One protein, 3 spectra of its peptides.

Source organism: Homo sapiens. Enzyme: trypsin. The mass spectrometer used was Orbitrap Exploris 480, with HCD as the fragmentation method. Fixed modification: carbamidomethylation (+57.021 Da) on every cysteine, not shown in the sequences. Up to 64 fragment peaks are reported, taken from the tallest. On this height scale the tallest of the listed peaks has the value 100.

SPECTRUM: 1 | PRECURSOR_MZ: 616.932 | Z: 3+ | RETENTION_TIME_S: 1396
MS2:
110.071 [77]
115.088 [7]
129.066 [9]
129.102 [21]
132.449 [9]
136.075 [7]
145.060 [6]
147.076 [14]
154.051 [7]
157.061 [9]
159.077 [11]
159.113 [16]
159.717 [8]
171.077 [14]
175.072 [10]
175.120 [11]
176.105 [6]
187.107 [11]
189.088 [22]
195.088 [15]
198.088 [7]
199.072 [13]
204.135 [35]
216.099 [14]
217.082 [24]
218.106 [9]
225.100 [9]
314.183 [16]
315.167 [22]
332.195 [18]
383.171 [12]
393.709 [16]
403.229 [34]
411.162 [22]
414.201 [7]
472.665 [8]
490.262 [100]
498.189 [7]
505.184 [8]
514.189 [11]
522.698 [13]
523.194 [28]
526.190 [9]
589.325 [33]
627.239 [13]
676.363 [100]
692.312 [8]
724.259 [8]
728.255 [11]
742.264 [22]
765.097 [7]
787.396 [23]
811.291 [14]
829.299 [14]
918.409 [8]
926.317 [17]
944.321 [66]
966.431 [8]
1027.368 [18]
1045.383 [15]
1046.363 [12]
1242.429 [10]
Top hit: SEGHSEDSDTQSVSAQGK
Match probability: 99%
Competing matches: none
Fragment assignments: y2 +GK (204.135); y3 +Q (332.195); y4 +A (403.229); y5 +S (490.262); y6 +V (589.325); y7 +S (676.363); b2 +SE (217.082); b4 +GH (411.162); b5 +S (498.189); b6 +E (627.239); b7 +D (742.264); b8 +S (829.299); b9 +D (944.321); b9(2+) (472.665); b10 +T (1045.383); b10(2+) (523.194); y1-H2O (129.102); y2-NH3 (187.107); y3-H2O (314.183); y3-NH3 (315.167); y8-NH3 (787.396); y8-H2O(2+) (393.709); b2-H2O (199.072); b7-H2O (724.259); b8-H2O (811.291); b9-H2O (926.317); b10-H2O (1027.368); b10-H2O(2+) (514.189); a2 (189.088); internal SA (159.077); internal GH (195.088); internal QS-H2O (198.088); internal QS (216.099); internal HS (225.100); imm(H) (110.071)

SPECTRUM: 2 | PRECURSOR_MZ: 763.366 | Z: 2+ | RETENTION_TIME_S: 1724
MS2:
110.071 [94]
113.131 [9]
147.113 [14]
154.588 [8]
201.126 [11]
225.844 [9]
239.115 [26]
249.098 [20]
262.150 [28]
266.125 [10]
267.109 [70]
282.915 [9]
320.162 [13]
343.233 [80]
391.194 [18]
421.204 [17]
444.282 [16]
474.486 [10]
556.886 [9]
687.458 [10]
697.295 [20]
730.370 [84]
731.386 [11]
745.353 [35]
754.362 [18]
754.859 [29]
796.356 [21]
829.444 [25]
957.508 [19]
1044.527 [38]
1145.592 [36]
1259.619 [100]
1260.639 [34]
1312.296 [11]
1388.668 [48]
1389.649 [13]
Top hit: HENTSQVPLQ[+0.9840]ESR
Match probability: 95%
Competing matches: none
Fragment assignments: y2 +SR (262.150); y3 +E (391.194); y6 +PLQ[+0.9840] (730.370); y7 +V (829.444); y8 +Q (957.508); y9 +S (1044.527); y10 +T (1145.592); y11 +N (1259.619); y12 +E (1388.668); b2 +HE (267.109); b6 (697.295); b7 +V (796.356); b2-H2O (249.098); a2 (239.115); precursor-H2O(2+) (754.362); precursor-NH3(2+) (754.859); imm(H) (110.071)

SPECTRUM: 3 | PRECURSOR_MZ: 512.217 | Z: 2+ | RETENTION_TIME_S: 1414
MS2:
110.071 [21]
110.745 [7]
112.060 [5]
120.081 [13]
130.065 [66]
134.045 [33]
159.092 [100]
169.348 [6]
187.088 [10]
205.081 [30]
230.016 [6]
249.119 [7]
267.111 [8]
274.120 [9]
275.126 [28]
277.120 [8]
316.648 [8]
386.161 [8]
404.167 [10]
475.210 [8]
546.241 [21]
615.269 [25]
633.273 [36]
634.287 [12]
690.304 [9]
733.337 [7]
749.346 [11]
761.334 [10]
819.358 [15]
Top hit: HHEAASWAD
Match probability: 99%
Competing matches: none
Fragment assignments: y1 +D (134.045); y2 +A (205.081); b2 +HH (275.126); b3 +E (404.167); b4 +A (475.210); b5 +A (546.241); b6 +S (633.273); b7 +W (819.358); b3-H2O (386.161); b6-H2O (615.269); internal HE (267.111); internal SW (274.120); imm(H) (110.071); imm(W) (159.092)

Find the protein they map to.
Filaggrin (FLG, P20930).